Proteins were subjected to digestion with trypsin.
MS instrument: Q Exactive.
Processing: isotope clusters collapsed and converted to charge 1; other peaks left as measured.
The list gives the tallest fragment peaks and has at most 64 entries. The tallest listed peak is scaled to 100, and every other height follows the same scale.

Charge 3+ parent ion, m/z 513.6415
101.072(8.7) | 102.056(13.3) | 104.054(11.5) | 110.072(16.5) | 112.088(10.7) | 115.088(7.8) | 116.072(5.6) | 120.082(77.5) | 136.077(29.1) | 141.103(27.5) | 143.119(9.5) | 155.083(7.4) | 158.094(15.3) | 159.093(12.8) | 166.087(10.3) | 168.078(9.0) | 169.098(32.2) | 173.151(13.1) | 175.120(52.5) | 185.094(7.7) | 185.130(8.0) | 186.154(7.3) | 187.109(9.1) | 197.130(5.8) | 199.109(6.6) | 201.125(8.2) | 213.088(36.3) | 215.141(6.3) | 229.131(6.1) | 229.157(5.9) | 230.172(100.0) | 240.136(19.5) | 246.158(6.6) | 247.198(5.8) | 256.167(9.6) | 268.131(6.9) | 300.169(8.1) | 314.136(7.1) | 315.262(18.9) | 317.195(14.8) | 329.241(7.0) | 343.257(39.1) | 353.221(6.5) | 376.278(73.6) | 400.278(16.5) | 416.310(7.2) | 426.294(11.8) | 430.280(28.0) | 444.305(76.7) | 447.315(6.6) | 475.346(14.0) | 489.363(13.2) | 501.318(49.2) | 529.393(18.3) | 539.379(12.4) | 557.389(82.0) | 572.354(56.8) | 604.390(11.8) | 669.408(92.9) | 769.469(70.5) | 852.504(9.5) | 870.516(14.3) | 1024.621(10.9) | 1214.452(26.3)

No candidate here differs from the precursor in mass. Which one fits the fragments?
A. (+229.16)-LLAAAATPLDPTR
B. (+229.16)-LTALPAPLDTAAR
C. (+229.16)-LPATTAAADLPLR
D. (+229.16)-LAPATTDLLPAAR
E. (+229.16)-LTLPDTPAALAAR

E, sequence (+229.16)-LTLPDTPAALAAR. Ion matches (b and y): 2 for A, 5 for B, 2 for C, 4 for D and 12 for E.

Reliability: 99%
Fragment annotation: {"R-NH3 immonium": 112.088, "int(PA-CO)": 141.103, "y1-NH3": 158.094, "int(PA)": 169.098, "y1": 175.120, "int(PD-CO)": 185.094, "int(AL)": 185.130, "int(TL-H2O)": 197.130, "int(TP)": 199.109, "int(PD)": 213.088, "int(TL)": 215.141, "y2-NH3": 229.131, "tag ion": 230.172, "int(PAA)": 240.136, "y2": 246.158, "int(AAL)": 256.167, "y3-NH3": 300.169, "int(PDT)": 314.136, "a1": 315.262, "y3": 317.195, "b1": 343.257, "int(PAAL)": 353.221, "a2": 416.310, "b2-H2O": 426.294, "y4": 430.280, "b2": 444.305, "y5": 501.318, "a3": 529.393, "b3-H2O": 539.379, "b3": 557.389, "y6": 572.354, "y7": 669.408, "b5": 769.469, "b6-H2O": 852.504, "b6": 870.516}